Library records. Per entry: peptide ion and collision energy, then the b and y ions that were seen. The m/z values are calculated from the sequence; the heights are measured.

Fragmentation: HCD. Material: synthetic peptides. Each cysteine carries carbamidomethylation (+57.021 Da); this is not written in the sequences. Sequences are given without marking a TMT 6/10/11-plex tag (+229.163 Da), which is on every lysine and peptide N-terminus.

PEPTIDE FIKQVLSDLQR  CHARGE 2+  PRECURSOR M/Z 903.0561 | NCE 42
175.119/66 y(1),
303.178/10 y(2),
377.239/60 b(1),
416.262/100 y(3),
490.323/29 b(2),
531.289/6 y(4),
537.857/16 b(5)^2,
594.399/5 b(6)^2,
618.321/8 y(5),
637.915/4 b(7)^2,
658.398/3 y(9)^2,
695.429/31 b(8)^2,
714.940/2 y(10)^2,
731.405/7 y(6),
751.971/2 b(9)^2,
830.473/6 y(7),
847.581/12 b(3),
958.532/6 y(8),
975.639/13 b(4),
1074.708/4 b(5),
1187.792/3 b(6),
1315.790/3 y(9),
1389.851/7 b(8),
1428.874/4 y(10),
1630.993/3 b(10)

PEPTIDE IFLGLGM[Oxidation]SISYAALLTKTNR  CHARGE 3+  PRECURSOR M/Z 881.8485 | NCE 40
175.119/31 y(1),
343.254/100 b(1),
390.210/9 y(3),
424.761/5 y(5)^2,
481.303/7 y(6)^2,
490.323/63 b(2),
537.845/7 y(7)^2,
573.364/8 y(8)^2,
603.407/32 b(3),
660.428/60 b(4),
690.414/11 y(10)^2,
733.930/10 y(11)^2,
747.467/13 y(4),
773.512/36 b(5),
790.472/13 y(12)^2,
830.534/55 b(6),
848.515/19 y(5),
961.599/28 y(6),
977.569/7 b(7),
1074.683/22 y(7),
1145.720/35 y(8),
1216.757/34 y(9),
1379.821/20 y(10),
1466.853/39 y(11)

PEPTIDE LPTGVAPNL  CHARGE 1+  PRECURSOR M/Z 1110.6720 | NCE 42
246.145/9 y(2),
343.198/16 y(3),
343.254/100 b(1),
414.235/4 y(4),
440.307/7 b(2),
541.355/13 b(3),
598.376/42 b(4),
697.445/11 b(5),
768.482/2 b(6)

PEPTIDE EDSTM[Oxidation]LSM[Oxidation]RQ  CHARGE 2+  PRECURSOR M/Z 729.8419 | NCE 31
147.076/11 y(1),
303.178/10 y(2),
359.213/28 b(1),
450.213/5 y(3),
474.240/100 b(2),
537.245/6 y(4),
561.272/10 b(3),
650.329/5 y(5),
656.807/44 b(9)^2,
662.319/21 b(4),
809.355/14 b(5),
922.439/19 b(6),
985.444/13 y(8),
1009.471/8 b(7),
1100.471/6 y(9),
1156.506/3 b(8)

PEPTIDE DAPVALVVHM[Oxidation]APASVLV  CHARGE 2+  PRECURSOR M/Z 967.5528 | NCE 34
231.170/5 y(2),
345.197/26 b(1),
416.234/26 b(2),
513.287/5 b(3),
566.340/81 b(9)^2,
585.361/21 y(6),
612.355/17 b(4),
639.858/78 b(10)^2,
656.398/8 y(7),
675.376/82 b(11)^2,
683.393/47 b(5),
723.902/4 b(12)^2,
759.421/27 b(13)^2,
796.477/63 b(6),
802.937/14 b(14)^2,
803.433/9 y(8),
852.471/7 b(15)^2,
895.545/98 b(7),
909.013/16 b(16)^2,
940.492/5 y(9),
994.613/100 b(8),
1131.672/20 b(9),
1278.708/4 b(10),
1349.745/5 b(11)